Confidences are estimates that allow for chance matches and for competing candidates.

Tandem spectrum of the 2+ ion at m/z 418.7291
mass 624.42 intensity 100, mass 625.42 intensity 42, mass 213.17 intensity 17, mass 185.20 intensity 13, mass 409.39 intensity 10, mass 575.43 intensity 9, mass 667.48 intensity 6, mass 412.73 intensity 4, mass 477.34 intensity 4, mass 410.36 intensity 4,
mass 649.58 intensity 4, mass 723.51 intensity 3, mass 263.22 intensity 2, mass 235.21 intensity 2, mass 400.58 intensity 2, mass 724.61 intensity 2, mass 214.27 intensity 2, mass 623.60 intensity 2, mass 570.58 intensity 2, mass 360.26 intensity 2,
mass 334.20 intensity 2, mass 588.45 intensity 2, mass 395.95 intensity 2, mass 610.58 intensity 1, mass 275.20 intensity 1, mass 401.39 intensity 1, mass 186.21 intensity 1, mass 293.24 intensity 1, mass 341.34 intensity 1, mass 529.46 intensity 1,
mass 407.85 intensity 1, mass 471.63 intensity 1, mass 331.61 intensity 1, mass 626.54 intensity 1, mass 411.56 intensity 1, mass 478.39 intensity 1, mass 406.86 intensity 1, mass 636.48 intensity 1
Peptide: IVFSDGAK
Assignment confidence: very high, 98%
Mods: none
Chemical formula: C38H61N9O12
Mass error: -0.4 ppm
Explained intensity: 70%
Protein: Acetyltransferase component of pyruvate dehydrogenase complex (SELMODRAFT_121442, D8RIN1)
Protein's organism: Selaginella moellendorffii
Observed mass: 835.444 Da
Residues the ladder does not order: S4-K8
Explained peaks: a2 at 185.20, b2 at 213.17, y5 at 477.34, y5+i at 478.39, y6 at 624.42, y6+i at 625.42, y7 at 723.51

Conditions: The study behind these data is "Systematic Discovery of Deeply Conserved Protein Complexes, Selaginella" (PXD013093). Taxon: Selaginella moellendorffii. Co-fractionation mass spectrometry of a native protein extract from the spike moss Selaginella moellendorffii to discover conserved protein complexes. One extract from green tissue was separated by size exclusion chromatography and by a triple-column ion exchange series, and each fraction was analysed by LC-MS/MS. Experimental condition: run type: fraction series; material: green tissue; extract: native protein extract, size exclusion chromatography; fraction: SEC fraction 03. The peptides result from digestion with trypsin. Spectra were acquired on Orbitrap Fusion Lumos. Expect fragment mass errors of up to 0.5 m/z.